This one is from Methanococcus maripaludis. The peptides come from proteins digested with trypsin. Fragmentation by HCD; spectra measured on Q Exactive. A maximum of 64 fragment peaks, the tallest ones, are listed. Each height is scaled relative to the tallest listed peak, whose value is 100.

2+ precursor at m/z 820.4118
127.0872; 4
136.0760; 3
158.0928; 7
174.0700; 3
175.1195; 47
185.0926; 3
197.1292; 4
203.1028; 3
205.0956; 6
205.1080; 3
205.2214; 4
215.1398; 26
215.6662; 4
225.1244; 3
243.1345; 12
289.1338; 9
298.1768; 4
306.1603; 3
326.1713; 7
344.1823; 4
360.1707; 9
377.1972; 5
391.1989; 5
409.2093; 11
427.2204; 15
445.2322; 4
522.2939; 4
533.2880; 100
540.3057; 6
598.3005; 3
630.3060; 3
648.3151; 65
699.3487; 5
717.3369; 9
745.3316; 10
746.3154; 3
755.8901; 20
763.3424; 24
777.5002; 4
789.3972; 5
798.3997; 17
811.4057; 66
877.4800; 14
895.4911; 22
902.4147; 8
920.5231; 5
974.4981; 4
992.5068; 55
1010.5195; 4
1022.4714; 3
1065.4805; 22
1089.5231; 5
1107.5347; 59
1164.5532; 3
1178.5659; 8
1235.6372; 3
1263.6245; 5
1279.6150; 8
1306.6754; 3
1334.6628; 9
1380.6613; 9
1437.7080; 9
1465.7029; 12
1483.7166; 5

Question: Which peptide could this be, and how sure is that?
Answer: EITTIYRN[Deamidated]DGVAMR (near certain)

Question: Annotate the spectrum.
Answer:
m/z 136.0760: immonium Y
m/z 158.0928: y1-NH3
m/z 175.1195: y1
m/z 185.0926: int TT-H2O
m/z 203.1028: int TT
m/z 215.1398: a2
m/z 225.1244: b2-H2O
m/z 243.1345: b2
m/z 289.1338: y2-NH3
m/z 306.1603: y2
m/z 326.1713: b3-H2O
m/z 344.1823: b3
m/z 360.1707: y3-NH3
m/z 377.1972: y3
m/z 427.2204: b4-H2O
m/z 445.2322: b4
m/z 533.2880: y5
m/z 540.3057: b5-H2O
m/z 598.3005: y10(2+)
m/z 630.3060: y6-H2O
m/z 648.3151: y6
m/z 699.3487: y12(2+)
m/z 745.3316: y7-H2O
m/z 746.3154: y7-NH3
m/z 755.8901: y13(2+)
m/z 763.3424: y7
m/z 811.4057: parent-H2O(2+)
m/z 877.4800: b7
m/z 902.4147: y8-NH3
m/z 974.4981: b8-H2O
m/z 992.5068: b8
m/z 1065.4805: y9-NH3
m/z 1089.5231: b9-H2O
m/z 1107.5347: b9
m/z 1164.5532: b10
m/z 1178.5659: y10-NH3
m/z 1235.6372: a11
m/z 1263.6245: b11
m/z 1279.6150: y11-NH3
m/z 1306.6754: a12
m/z 1334.6628: b12
m/z 1380.6613: y12-NH3
m/z 1437.7080: a13
m/z 1465.7029: b13

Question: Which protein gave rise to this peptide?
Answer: Methyl-coenzyme M reductase subunit gamma (mcrG, A0A2L1CBG2), residues 216 to 229; the same sequence is also encoded elsewhere (other genes: 4).

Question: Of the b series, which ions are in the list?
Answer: b2, b3, b4, b7, b8, b9, b10, b11, b12 and b13.